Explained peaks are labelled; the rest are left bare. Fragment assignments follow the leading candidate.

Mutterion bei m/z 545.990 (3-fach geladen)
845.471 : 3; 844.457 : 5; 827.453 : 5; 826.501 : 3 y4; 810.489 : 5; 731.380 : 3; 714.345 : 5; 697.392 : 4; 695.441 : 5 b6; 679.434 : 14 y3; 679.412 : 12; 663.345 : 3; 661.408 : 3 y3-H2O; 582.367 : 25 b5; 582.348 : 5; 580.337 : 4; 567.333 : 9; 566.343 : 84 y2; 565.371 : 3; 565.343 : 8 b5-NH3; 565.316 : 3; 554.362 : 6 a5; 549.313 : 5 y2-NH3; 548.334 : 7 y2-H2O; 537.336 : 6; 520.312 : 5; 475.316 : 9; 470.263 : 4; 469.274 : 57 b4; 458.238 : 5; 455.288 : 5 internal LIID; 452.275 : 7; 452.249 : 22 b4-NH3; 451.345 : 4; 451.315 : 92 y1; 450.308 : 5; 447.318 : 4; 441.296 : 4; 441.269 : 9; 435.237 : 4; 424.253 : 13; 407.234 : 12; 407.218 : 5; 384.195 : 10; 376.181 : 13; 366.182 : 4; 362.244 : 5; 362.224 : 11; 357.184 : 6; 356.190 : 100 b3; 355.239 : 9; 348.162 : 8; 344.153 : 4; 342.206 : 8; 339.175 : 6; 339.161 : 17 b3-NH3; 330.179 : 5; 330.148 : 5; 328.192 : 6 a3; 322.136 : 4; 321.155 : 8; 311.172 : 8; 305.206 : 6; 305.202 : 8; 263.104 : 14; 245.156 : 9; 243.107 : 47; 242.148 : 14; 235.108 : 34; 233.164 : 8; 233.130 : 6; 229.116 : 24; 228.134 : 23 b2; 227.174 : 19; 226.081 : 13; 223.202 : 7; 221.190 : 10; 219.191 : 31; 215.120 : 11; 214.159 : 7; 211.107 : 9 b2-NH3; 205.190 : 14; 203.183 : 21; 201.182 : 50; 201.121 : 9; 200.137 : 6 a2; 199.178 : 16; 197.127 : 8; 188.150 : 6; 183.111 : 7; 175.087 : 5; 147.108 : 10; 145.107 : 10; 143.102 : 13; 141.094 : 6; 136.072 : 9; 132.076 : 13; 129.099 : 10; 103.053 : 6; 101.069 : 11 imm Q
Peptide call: INQLIIDFLDK(+304.21), probability 0.99
Mods: an iTRAQ 8-plex tag on K11
Calculated mass: 1634.9550 Da
Matched intensity: 40%
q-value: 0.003
Order taken from the database: I1-N2

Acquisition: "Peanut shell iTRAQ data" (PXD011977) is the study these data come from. Sample species: Arachis hypogaea. Recorded for this sample: run type: fraction series; material: shell; extract: high-pH reversed-phase peptide fraction; itraq channels: mixed treatment conditions. Digestion enzyme: trypsin. The spectra were recorded on TripleTOF 5600.